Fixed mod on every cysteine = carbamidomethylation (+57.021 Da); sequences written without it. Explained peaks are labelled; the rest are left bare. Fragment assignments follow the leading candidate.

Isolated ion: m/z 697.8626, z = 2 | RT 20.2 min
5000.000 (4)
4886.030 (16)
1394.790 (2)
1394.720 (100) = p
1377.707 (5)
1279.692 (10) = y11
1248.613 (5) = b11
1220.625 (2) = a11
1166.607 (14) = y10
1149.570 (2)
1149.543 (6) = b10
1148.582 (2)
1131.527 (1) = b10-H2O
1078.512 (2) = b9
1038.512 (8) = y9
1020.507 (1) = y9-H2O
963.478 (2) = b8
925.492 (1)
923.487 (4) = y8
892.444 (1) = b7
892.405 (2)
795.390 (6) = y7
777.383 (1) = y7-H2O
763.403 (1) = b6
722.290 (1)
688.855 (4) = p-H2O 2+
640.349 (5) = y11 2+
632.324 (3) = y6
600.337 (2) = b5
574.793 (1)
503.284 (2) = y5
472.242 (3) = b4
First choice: DLKDKYEADAVK
Certainty: 0.99
Molecular formula: C61H99N15O22; Mass error: +1.2 ppm; Cleavages seen: 11 of 11; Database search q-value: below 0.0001; Residues whose order the peaks leave open: none

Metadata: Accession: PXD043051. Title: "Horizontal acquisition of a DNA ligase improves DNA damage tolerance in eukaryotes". Sample species: Adineta vaga. Recorded for this sample: material: whole animal soluble protein extract. The sample was digested using trypsin. Acquired on timsTOF Pro.